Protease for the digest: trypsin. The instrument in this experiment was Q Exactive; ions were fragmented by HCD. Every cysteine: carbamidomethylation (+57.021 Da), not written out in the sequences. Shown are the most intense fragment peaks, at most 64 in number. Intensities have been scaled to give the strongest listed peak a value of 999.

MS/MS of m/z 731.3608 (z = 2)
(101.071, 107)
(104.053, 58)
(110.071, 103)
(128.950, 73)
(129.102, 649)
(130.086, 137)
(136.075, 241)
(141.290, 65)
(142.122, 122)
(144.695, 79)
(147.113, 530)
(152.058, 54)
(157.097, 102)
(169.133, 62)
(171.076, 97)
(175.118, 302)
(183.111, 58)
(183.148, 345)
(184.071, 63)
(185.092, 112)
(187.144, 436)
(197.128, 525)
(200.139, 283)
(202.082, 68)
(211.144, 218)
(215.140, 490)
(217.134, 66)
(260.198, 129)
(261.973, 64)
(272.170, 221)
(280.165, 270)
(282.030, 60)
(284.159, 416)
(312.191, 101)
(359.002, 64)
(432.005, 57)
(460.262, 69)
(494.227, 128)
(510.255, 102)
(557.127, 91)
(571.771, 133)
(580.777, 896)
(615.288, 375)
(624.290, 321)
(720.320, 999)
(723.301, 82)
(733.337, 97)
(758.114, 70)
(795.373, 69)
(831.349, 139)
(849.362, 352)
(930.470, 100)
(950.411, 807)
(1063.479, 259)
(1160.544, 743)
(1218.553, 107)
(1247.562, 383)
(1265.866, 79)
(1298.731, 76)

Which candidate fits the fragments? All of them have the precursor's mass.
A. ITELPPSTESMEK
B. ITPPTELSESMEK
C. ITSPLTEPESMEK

Choice C, ITSPLTEPESMEK.

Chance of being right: 0.99
Peak annotations:
720.32,y6
580.78,y10++
950.41,y8
1160.54,y10
129.10,y1-H2O
147.11,y1
197.13,b2-H2O
215.14,b2
187.14,a2
284.16,b3-H2O
1247.56,y11
615.29,y11-H2O++
849.36,y7
183.15,int(PL-CO)
624.29,y11++
1063.48,y9
211.14,int(PL)
831.35,y7-H2O
130.09,y1-NH3
571.77,y10-H2O++
494.23,y4
185.09,int(SP)
157.10,int(SP-CO)
312.19,int(PLT)
104.05,imm M